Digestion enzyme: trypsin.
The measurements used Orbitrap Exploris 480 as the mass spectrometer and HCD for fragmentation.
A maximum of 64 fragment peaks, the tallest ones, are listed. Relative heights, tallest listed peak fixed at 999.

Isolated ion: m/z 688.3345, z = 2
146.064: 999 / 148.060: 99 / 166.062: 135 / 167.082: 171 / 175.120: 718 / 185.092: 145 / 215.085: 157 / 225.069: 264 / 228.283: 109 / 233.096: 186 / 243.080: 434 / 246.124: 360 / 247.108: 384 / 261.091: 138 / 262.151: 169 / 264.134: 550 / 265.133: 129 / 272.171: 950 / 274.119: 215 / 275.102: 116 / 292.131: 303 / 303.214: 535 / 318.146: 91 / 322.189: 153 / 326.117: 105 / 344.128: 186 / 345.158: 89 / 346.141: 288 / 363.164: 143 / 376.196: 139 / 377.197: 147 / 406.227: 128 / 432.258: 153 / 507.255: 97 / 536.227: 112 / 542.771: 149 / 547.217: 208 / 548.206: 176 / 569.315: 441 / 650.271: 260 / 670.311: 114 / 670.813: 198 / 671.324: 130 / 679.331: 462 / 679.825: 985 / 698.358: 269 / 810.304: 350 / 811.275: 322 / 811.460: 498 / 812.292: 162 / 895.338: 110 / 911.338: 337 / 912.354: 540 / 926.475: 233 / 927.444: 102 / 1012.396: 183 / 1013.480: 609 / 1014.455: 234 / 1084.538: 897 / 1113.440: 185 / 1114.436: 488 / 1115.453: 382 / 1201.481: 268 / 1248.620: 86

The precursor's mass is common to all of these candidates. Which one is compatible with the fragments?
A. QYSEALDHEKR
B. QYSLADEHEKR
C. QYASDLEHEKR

QYASDLEHEKR (C).

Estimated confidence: confident, 99%
Matched peaks: y1 = 175.12, a2 = 264.13, b2-H2O = 274.12, b2-NH3 = 275.10, b2 = 292.13, y2 = 303.21, b3-H2O = 345.16, b3-NH3 = 346.14, b3 = 363.16, y6++ = 406.23, y3 = 432.26, y8++ = 507.26, y9++ = 542.77, b5-H2O = 547.22, b5-NH3 = 548.21, y4 = 569.32, p-H2O++ = 679.33, p-NH3++ = 679.83, y5 = 698.36, y7 = 926.48, y9 = 1084.54